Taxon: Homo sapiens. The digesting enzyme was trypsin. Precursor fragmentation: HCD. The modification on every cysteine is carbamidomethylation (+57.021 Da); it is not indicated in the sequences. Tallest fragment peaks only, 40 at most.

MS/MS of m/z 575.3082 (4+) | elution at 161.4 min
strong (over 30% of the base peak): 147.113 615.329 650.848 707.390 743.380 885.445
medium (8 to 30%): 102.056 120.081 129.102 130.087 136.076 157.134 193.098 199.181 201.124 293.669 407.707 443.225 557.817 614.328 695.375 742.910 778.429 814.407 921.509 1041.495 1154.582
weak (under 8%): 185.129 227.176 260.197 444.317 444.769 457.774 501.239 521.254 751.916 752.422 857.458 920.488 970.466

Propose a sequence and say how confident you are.
  GQ(+0.98)RASLEAAIADAEQRGELAIK (confidence 99%)

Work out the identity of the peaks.
* 102.056 = E immonium
* 129.102 = y1-H2O
* 130.087 = y1-NH3
* 147.113 = y1
* 157.134 = int AI-CO
* 185.129 = int AI
* 201.124 = int SL
* 260.197 = y2
* 407.707 = b8 2+
* 443.225 = b9 2+
* 444.317 = y4
* 457.774 = y8 2+
* 501.239 = b5
* 557.817 = y10 2+
* 614.328 = b6
* 615.329 = y11 2+
* 650.848 = y12 2+
* 707.390 = y13 2+
* 742.910 = y14 2+
* 778.429 = y15 2+
* 814.407 = b8
* 885.445 = b9

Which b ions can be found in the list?
b5, b6, b8 and b9.

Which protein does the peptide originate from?
Keratin, type II cytoskeletal 8 (KRT8, P05787), residues 326 to 347.